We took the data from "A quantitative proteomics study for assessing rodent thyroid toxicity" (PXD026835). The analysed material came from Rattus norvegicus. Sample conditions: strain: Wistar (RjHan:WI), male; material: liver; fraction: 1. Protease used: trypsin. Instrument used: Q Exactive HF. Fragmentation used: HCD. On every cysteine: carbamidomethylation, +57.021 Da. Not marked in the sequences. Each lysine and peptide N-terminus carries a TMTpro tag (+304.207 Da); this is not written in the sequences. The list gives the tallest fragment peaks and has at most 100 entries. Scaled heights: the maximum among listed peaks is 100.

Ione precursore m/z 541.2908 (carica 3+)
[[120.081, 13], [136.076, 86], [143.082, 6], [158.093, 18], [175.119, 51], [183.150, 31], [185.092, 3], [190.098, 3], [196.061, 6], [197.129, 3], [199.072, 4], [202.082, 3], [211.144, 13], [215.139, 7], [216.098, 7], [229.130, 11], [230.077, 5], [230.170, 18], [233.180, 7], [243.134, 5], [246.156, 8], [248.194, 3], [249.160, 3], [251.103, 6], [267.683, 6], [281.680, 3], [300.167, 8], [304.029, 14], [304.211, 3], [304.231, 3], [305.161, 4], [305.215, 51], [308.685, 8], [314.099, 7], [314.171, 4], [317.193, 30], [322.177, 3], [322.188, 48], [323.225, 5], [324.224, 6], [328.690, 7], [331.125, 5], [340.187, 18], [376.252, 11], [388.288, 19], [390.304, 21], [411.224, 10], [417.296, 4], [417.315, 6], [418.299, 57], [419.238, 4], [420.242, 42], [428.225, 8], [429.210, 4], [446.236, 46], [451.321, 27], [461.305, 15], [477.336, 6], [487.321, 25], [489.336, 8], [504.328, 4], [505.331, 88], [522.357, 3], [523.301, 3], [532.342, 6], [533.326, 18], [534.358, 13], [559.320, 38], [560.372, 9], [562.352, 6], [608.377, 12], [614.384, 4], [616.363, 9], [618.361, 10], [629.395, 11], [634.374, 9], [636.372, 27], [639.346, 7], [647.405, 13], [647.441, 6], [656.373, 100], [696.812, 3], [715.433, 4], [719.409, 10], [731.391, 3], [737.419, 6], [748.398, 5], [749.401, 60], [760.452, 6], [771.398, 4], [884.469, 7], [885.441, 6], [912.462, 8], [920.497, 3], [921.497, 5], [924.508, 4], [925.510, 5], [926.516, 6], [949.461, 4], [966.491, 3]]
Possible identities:
  LSMTNDPLEAAR (prob. 0.99)
Modifications: only the fixed ones; Formula: C62[13C]7H117N17[15N]2O23S; Theoretical neutral mass: 1620.8466 Da; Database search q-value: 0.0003; Organism: Rattus norvegicus; Stretches of unproven order: none
Peak identities: 143.082 is internal-AA | 158.093 is y(1)-NH3 | 175.119 is y(1) | 183.150 is internal-PL-CO | 202.082 is internal-ND-CO | 211.144 is internal-PL | 215.139 is internal-LE-CO | 216.098 is internal-TN | 229.130 is y(2)-NH3 | 230.077 is internal-ND | 243.134 is internal-LE | 246.156 is y(2) | 300.167 is y(3)-NH3 | 305.215 is cleaved tag | 314.171 is internal-LEA | 317.193 is y(3) | 322.177 is internal-PLE-H2O | 328.690 is y(6)++ | 331.125 is internal-TND | 340.187 is internal-PLE | 390.304 is a(1) | 411.224 is internal-PLEA | 418.299 is b(1) | 428.225 is y(4)-H2O | 429.210 is y(4)-NH3 | 446.236 is y(4) | 477.336 is a(2) | 487.321 is b(2)-H2O | 505.331 is b(2) | 559.320 is y(5) | 608.377 is a(3) | 618.361 is b(3)-H2O | 636.372 is b(3) | 639.346 is y(6)-NH3 | 656.373 is y(6) | 719.409 is b(4)-H2O | 737.419 is b(4) | 771.398 is y(7) | 885.441 is y(8) | 949.461 is b(6)-NH3 | 966.491 is b(6)